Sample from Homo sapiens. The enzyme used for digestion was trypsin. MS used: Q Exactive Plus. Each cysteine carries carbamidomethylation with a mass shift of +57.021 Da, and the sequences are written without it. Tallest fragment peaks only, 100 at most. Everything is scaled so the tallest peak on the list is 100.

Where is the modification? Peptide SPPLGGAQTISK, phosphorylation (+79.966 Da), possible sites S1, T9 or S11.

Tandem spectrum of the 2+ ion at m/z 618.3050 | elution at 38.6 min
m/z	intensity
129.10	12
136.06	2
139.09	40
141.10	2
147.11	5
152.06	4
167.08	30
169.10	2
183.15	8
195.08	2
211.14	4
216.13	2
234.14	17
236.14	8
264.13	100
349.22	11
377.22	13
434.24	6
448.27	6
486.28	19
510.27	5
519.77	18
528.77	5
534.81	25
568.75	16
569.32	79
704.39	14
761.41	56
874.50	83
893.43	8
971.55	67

S1 carries the modification: S(ph)PPLGGAQTISK. Supporting ion data: y8 at 761.41, y9 at 874.50 and y10 at 971.55. Fit: S1, not T9. When tested against y8 at 761.41, y9 at 874.50 and y10 at 971.55, the placement at S1 holds and the placement at S11 does not.

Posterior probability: 99%
Ion assignments: 147.11 [y1] | 234.14 [y2] | 448.27 [y4] | 704.39 [y7] | 761.41 [y8] | 874.50 [y9] | 971.55 [y10] | 486.28 [y10++] | 534.81 [y11++] | 129.10 [y1-H2O] | 216.13 [y2-H2O] | 167.08 [b2-H3PO4] | 264.13 [b3-H3PO4] | 377.22 [b4-H3PO4] | 434.24 [b5-H3PO4] | 569.32 [precursor-H3PO4++] | 183.15 [internal PL-CO] | 211.14 [internal PL]